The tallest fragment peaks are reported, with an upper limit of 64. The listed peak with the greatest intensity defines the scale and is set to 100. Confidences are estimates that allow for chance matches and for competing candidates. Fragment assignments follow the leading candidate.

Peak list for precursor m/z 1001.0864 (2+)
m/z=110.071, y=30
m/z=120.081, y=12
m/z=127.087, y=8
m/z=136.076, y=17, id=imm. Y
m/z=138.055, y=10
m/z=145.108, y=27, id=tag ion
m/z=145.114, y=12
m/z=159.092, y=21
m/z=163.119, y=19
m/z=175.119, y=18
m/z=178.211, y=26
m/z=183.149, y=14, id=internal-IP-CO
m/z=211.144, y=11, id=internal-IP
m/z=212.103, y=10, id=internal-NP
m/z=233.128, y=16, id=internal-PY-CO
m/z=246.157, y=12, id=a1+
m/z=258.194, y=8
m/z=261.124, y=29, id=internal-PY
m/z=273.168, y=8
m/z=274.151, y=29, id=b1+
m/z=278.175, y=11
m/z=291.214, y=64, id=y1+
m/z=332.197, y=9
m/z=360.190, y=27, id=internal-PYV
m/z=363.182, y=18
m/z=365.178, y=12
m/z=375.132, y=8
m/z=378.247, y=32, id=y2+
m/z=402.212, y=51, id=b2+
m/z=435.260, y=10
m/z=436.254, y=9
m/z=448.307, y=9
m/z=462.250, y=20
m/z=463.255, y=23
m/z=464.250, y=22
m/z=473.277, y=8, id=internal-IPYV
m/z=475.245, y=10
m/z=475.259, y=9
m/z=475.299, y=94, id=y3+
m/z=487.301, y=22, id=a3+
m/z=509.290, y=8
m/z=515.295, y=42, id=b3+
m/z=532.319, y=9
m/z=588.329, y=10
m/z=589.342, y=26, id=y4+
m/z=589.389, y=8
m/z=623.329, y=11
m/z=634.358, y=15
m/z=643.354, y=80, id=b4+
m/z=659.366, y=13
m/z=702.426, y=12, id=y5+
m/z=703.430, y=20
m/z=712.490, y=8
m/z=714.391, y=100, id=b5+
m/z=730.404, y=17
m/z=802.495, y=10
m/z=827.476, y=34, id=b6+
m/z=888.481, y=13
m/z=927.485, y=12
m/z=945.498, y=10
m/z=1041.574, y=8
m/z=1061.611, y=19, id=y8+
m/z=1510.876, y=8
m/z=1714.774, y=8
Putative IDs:
  [iTRAQ4plex]-EQLQALIPYVLNPSK[iTRAQ4plex]: 99%
Modifications: an iTRAQ 4-plex tag on the N-terminus and an iTRAQ 4-plex tag on K15
Elemental formula: C87[13C]6H153N21[15N]2O25
Calculated monoisotopic mass: 2000.1550 Da
Share of listed intensity explained: 59%
Bonds covered: 12 of 14
Protein: Atlastin-3 (Atl3, Q91YH5)
Location: 291-305
Species: Mus musculus
Order taken from the database: P8-V10

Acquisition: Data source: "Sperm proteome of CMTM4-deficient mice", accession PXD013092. In terms of species, the sample is from Mus musculus. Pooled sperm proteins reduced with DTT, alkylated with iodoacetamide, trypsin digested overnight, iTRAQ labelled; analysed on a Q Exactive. Sample details: material: sperm; itraq mix: Cmtm4 knockout and wild type. Proteins were subjected to digestion with trypsin. The mass spectrometer used for acquisition was Q Exactive.